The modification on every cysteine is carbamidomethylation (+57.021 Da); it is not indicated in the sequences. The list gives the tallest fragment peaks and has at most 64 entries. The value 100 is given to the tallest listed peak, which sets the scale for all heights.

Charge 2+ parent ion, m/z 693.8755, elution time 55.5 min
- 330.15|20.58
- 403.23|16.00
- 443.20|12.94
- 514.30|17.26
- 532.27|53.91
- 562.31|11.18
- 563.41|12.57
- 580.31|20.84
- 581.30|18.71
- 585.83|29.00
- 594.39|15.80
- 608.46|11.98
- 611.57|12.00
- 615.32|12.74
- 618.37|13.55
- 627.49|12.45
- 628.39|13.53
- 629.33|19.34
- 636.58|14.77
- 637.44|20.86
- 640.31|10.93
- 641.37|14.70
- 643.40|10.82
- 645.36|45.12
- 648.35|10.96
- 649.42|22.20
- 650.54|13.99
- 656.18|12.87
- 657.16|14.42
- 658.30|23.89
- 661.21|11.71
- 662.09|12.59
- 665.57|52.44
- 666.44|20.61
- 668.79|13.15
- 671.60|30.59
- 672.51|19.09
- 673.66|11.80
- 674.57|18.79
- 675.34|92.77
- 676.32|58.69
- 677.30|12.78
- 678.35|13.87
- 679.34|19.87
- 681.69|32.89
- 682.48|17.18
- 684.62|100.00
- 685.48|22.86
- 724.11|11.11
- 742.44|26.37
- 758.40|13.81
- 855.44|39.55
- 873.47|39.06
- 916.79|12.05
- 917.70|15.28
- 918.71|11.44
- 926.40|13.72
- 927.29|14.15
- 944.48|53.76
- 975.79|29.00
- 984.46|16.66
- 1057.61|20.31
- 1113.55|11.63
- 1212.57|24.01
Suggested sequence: SELLADILEEVR - 99%
Mods: none; Bond coverage: 10 of 11; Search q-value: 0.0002; Order taken from the database: S1-E2
Annotation: 330.15: b3; 403.23: y3; 443.20: b4; 514.30: b5; 532.27: y4; 585.83: y10(2+); 629.33: b6; 645.36: y5; 684.62: p-H2O(2+); 742.44: b7; 758.40: y6; 855.44: b8; 873.47: y7; 944.48: y8; 984.46: b9; 1057.61: y9; 1113.55: b10; 1212.57: b11

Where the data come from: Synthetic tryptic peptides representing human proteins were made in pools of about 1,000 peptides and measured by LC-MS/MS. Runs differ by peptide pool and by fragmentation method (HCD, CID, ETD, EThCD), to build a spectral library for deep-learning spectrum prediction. Recorded for this sample: run type: standard; material: synthetic tryptic peptide pool. Fragmentation: CID; instrument: Orbitrap Fusion ETD. Fragment m/z values are accurate only to about 0.5. No biological sample was used; the peptides were synthesised.